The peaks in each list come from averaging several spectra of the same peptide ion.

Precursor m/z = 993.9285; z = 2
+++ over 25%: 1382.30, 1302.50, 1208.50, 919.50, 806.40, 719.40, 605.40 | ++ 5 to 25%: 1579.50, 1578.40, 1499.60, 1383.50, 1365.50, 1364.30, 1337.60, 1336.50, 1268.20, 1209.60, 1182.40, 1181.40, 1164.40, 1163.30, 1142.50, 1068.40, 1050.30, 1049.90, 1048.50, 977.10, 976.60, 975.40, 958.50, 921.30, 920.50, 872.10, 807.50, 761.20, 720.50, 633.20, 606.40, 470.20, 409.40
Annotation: y5 (605.40) | y6 (719.40) | y7 (806.40) | y8 (919.50) | y9 (1048.50) | y10 (1208.50) | y11 (1336.50) | y12 (1499.60) | y15^2 (872.10) | b9 (1068.40) | b10 (1181.40) | b5-H2O (470.20) | b6-H2O (633.20) | b7-H2O (761.20) | b9-H2O (1050.30) | b12-NH3 (1365.50) | y5 M+1 (606.40) | y6 M+1 (720.50) | y7 M+1 (807.50) | y8 M+1 (920.50) | b10 M+1 (1182.40) | y10 M+1 (1209.60) | y11 M+1 (1337.60)
First choice: EDAGDYQC[Carbamidomethyl]EISNPVSFR
Chance of being right: 99%
Competing matches: nothing close
Theoretical neutral mass: 1985.8425 Da
Backbone bonds with an ion: 9 of 16
Protein match: Cell adhesion molecule CEACAM1 (Ceacam1, P16573)
Protein positions: 385-401

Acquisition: Source organism: Rattus norvegicus. Acquired with CID fragmentation. Fragment masses are of low resolution, good to about 0.5 m/z.